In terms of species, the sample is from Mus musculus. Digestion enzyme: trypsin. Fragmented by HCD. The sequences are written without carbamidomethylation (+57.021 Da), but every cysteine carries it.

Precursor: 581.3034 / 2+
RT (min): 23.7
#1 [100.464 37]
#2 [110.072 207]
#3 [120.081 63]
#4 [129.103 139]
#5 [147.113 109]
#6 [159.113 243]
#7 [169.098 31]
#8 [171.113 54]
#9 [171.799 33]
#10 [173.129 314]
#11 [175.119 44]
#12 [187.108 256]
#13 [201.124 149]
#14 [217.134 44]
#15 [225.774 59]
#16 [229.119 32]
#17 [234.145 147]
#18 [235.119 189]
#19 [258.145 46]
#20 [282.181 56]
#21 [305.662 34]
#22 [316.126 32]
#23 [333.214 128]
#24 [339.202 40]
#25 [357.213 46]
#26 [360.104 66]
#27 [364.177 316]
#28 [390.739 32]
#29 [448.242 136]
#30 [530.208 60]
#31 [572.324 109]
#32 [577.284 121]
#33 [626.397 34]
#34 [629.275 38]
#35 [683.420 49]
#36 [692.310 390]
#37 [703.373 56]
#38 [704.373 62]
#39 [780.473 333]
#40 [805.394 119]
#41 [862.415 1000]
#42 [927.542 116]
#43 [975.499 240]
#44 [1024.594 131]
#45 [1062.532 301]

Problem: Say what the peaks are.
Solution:
- 147.113: y1 +K
- 234.145: y2 +S
- 333.214: y3 +V
- 448.242: y4 +D
- 577.284: y5 +E
- 692.310: y6 +D
- 805.394: y7 +L
- 862.415: y8 +G
- 975.499: y9 +L
- 1062.532: y10 +S
- 187.108: b2 +VS
- 357.213: b4 +LG
- 129.103: y1-H2O
- 169.098: b2-H2O
- 282.181: b3-H2O
- 339.202: b4-H2O
- 159.113: a2
- 171.113: int LG
- 173.129: int SL-CO
- 201.124: int SL
- 229.119: int LD
- 258.145: int SLG
- 360.104: int DED

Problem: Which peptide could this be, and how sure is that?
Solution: VSLGLDEDVSK (confidence 99%)

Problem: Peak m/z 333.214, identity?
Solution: That's y3 at m/z 333.214, in other words the last 3 residues (VSK), charge 1+.

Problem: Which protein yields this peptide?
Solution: 3-hydroxy-3-methylglutaryl-coenzyme A reductase (Hmgcr, Q01237), residues 289 to 299.